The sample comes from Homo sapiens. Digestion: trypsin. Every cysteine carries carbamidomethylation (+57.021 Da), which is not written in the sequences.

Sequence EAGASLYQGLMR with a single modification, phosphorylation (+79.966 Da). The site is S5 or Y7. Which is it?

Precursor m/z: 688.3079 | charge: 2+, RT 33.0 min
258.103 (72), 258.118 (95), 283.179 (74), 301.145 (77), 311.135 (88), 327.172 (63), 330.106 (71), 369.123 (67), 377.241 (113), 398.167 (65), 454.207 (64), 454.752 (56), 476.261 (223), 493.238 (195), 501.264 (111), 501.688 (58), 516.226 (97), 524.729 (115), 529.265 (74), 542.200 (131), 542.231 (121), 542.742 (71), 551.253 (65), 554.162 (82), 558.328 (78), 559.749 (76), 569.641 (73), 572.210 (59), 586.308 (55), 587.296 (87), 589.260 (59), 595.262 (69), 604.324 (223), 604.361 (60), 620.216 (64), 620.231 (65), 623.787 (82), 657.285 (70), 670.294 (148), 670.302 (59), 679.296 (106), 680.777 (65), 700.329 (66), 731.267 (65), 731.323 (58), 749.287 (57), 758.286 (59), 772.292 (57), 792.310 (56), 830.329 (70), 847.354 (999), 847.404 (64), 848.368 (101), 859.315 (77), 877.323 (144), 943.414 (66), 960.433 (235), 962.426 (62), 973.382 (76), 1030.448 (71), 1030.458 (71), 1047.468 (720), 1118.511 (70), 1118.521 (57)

Agreement with b6 at 529.265, y6 at 847.354 and y7 at 960.433 is found for Y7 but not for S5. Modification site Y7, peptide EAGASLY(ph)QGLMR.

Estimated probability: 99%
Annotated peaks: y6 at 847.354 | y8 at 1047.468 | y7 at 960.433 | y4 at 476.261 | y5 at 604.324 | internal-LY(ph)QG at 542.200 | a6 at 501.264 | precursor-H2O++ at 679.296 | b4-H2O at 311.135 | y5-NH3 at 587.296 | y11++ at 623.787 | y9++ at 559.749 | b6 at 529.265 | b3 at 258.103 | y8-NH3 at 1030.448 | y6-NH3 at 830.329 | y9 at 1118.511 | y7-NH3 at 943.414 | b5-H2O at 398.167 | y9-NH3++ at 551.253 | internal-SLY(ph)Q at 572.210 | b7 at 772.292